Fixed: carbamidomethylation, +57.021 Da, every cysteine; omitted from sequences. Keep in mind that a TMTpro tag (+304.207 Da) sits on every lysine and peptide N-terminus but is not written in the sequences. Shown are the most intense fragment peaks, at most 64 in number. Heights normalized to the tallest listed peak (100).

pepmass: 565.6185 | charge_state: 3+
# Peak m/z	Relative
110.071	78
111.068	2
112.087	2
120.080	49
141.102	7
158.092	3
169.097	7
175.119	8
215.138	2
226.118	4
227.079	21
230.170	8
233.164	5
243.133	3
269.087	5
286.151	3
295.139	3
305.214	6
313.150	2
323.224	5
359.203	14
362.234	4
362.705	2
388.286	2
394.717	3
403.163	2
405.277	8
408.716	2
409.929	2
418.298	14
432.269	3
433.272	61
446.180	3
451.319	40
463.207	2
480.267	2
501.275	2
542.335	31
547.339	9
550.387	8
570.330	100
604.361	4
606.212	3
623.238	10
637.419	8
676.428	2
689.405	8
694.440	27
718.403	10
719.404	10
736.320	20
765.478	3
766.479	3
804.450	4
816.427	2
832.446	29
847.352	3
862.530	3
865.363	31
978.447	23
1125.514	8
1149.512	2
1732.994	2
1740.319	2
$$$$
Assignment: GAHFIELCCQR - 0.99
Elemental formula: C66[13C]7H116N20[15N]2O20S2; Theoretical neutral mass: 1693.8353 Da; Share of listed intensity explained: 64%; Cleavages seen: 9 of 10; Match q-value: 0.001; Measured neutral mass: 1693.834 Da; Stretches of unproven order: C9-Q10
Ions assigned: 110.071 (imm. H), 112.087 (imm. R-NH3), 120.080 (imm. F), 158.092 (y(1)-NH3), 175.119 (y(1)), 215.138 (IE-CO internal), 243.133 (IE internal), 286.151 (y(2)-NH3), 305.214 (cleaved tag), 359.203 (b(4)++), 362.234 (b(1)), 403.163 (ELC internal), 405.277 (a(2)), 433.272 (b(2)), 446.180 (y(3)-NH3), 463.207 (y(3)), 480.267 (b(6)++), 542.335 (a(3)), 570.330 (b(3)), 606.212 (y(4)-NH3), 623.238 (y(4)), 736.320 (y(5)), 847.352 (y(6)-H2O), 865.363 (y(6)), 978.447 (y(7)), 1125.514 (y(8))

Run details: The digestion used trypsin. The mass spectrometer used for acquisition was Orbitrap Exploris 480. Note that fragments of known charge are reported as if singly charged.